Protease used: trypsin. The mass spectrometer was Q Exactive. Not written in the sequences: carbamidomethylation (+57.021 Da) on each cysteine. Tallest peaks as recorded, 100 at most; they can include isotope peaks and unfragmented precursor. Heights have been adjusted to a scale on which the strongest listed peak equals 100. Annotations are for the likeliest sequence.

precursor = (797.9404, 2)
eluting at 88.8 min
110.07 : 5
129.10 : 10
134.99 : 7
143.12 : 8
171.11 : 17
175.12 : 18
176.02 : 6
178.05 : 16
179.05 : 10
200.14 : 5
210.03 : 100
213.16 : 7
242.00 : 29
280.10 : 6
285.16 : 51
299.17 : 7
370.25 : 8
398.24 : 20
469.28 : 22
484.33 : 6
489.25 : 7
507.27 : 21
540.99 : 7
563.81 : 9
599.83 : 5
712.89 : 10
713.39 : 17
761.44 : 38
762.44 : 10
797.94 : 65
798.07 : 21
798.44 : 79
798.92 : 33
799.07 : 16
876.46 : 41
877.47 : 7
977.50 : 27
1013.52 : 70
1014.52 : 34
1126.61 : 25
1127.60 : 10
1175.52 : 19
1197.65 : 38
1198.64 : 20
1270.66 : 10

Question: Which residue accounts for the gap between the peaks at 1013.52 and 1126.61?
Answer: A residue mass of 113.08, that of leucine or isoleucine (L/I), matches the observed gap of 113.09.

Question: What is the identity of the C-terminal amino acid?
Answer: Arginine, written R.

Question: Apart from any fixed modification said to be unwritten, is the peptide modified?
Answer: No, nothing to report.

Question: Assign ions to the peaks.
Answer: imm. H 110.07, a2 143.12, b2 171.11, y1 175.12, internal-LV 213.16, b3 285.16, internal-NIA 299.17, y3-NH3 370.25, b4 398.24, b5 469.28, y4 484.33, y9^2 507.27, y10^2 563.81, y13^2 712.89, y13^2 iso1 713.39, y7 761.44, y7 iso1 762.44, precursor^2 797.94, precursor^2 iso1 798.44, y8 876.46, y8 iso1 877.47, y9 1013.52, y9 iso1 1014.52, y10 1126.61, y10 iso1 1127.60, y11 1197.65, y11 iso1 1198.64

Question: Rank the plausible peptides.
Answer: AVNIALHDGGYPLVR
Confidence: 99%

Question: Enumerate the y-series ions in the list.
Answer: y1, y4, y7, y8, y9, y10, y11 and y13.